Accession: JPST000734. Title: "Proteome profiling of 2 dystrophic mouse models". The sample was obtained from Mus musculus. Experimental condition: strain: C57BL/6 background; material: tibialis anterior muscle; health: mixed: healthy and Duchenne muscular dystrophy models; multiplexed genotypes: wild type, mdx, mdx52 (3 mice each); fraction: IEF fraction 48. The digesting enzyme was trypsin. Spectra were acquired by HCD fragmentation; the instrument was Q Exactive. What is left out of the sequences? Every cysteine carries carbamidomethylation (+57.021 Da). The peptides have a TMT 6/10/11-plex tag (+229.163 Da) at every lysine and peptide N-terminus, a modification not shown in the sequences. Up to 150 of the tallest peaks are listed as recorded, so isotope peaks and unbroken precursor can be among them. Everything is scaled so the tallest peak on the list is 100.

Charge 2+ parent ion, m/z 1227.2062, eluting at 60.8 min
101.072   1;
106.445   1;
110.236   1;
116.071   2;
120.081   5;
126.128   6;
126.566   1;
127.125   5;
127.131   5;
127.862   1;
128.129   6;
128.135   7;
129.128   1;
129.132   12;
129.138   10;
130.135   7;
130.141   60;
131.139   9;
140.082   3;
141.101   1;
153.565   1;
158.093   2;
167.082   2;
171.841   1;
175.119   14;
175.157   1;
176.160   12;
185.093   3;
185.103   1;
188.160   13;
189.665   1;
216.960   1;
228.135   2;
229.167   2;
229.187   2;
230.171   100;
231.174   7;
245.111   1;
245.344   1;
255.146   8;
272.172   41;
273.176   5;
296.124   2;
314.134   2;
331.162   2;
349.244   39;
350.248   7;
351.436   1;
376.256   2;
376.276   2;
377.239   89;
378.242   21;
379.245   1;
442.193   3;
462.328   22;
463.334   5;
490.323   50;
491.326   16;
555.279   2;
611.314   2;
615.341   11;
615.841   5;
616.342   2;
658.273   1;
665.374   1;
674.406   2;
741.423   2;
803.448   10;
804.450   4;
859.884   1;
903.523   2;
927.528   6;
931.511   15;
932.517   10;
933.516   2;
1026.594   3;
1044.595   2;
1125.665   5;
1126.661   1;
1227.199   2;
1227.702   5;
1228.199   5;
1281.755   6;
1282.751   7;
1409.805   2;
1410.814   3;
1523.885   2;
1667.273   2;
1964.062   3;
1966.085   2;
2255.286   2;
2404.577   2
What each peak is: 230.171 is whole tag, 377.239 is b1, 130.141 is tag reporter, 490.323 is b2, 272.172 is y2, 349.244 is a1, 462.328 is a2, 378.242 is b1+i, 491.326 is b2+i, 931.511 is b6, 175.119 is y1, 129.132 is tag reporter, 129.138 is tag reporter, 803.448 is b5, 932.517 is b6+i, 131.139 is tag reporter, 255.146 is y2-NH3, 128.135 is tag reporter, 130.135 is tag reporter, 350.248 is a1+i, 231.174 is whole tag+i, 1282.751 is y12+i, 1281.755 is y12, 128.129 is tag reporter, 927.528 is y8, 126.128 is tag reporter, 1228.199 is prec^2+2i, 127.131 is tag reporter, 273.176 is y2+i, 127.125 is tag reporter, 1227.702 is prec^2+i, 1125.665 is y10, 463.334 is a2+i, 120.081 is immonium F, 804.450 is b5+i, 442.193 is int. PSEQ, 1026.594 is y9, 1410.814 is y13+i, 185.093 is int. PS, 158.093 is y1-NH3, 1409.805 is y13, 674.406 is b4, 296.124 is int. PSE-H2O, 314.134 is int. PSE, 1227.199 is prec^2, 167.082 is int. PS-H2O, 228.135 is int. IN, 1044.595 is b7, 741.423 is y6, 611.314 is y5-NH3, 933.516 is b6+2i, 555.279 is int. PSEQI, 1126.661 is y10+i, 379.245 is b1+2i, 101.072 is immonium Q, 129.128 is tag reporter
Peptide call: FLPSEQIQGVVVSVINLEPR
Assignment confidence: firm, 99%
Monoisotopic mass: 2452.3893 Da; Precursor error: +3.5 ppm; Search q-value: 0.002; Protein match: Cartilage intermediate layer protein 1 (Cilp, Q66K08); Position in protein: 764-783; Neutral mass: 2452.398 Da; Stretches of unproven order: P3-S4, G9-V10, S13-V14, I15-E18